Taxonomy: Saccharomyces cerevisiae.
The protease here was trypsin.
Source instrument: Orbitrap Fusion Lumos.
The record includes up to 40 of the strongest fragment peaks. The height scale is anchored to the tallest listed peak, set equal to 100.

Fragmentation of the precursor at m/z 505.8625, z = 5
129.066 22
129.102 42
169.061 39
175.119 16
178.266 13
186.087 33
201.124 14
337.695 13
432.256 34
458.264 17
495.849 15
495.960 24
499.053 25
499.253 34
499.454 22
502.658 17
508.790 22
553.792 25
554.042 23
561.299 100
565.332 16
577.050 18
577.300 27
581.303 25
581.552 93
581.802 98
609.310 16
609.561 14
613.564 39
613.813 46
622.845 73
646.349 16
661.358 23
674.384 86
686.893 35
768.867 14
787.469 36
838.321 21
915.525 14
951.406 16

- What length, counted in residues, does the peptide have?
  A total of 21 residues.

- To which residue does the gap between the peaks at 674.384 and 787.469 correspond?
  Gap of 113.085 observed, consistent with residue mass 113.084 for leucine or isoleucine (L/I).

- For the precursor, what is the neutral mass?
  Result 2524.276 Da; calc: (m/z − 1.00728) × 5.

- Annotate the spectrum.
  561.299 -> y_4+, 674.384 -> y_5+, 622.845 -> y_10++, 169.061 -> b_2-NH3+, 787.469 -> y_6+, 686.893 -> y_11++, 432.256 -> y_3+, 186.087 -> b_2+, 495.960 -> y_12+++, 661.358 -> y_16+++, 508.790 -> y_8++, 458.264 -> y_7++, 565.332 -> y_9++, 175.119 -> y_1+, 915.525 -> y_7+, 337.695 -> y_5++

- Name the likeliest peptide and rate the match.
  GQQTEHETEIKDLTQLLEKER (confidence 99%)

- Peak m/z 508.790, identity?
  The peak at m/z 508.790 belongs to y_8++, i.e. the last 8 residues (TQLLEKER), charge 2+.

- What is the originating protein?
  Structural maintenance of chromosomes protein 4 (SMC4, Q12267), residues 510 to 530.

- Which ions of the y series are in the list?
  y1, y3, y4, y5, y6, y7, y8, y9, y10, y11, y12 and y16.

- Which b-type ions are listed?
  b2.